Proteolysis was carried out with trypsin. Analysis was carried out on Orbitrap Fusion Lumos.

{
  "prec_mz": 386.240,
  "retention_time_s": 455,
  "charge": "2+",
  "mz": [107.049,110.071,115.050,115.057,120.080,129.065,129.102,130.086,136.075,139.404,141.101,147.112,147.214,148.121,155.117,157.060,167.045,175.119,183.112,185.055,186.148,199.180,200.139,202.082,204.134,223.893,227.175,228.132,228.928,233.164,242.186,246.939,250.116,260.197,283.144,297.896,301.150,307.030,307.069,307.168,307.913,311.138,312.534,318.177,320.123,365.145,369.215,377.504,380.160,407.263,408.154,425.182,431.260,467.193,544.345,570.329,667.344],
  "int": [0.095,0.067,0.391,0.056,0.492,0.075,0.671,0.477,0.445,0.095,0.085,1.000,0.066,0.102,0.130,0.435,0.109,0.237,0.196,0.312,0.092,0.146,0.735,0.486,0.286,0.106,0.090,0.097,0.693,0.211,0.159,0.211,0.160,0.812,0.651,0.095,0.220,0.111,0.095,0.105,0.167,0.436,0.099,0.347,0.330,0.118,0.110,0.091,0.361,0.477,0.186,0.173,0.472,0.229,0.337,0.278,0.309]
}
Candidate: NLLLNGK
Estimated probability: 55%
Could also be: NIIINGK 40%
Leucine and isoleucine cannot be told apart here.
Measured neutral mass: 770.465 Da
Marked peaks (top candidate):
mz,ion
129.10,y1-H2O+
130.09,y1-NH3+
147.11,y1+
200.14,a2+
204.13,y2+
228.13,b2+
301.15,y3-NH3+
318.18,y3+
431.26,y4+
544.35,y5+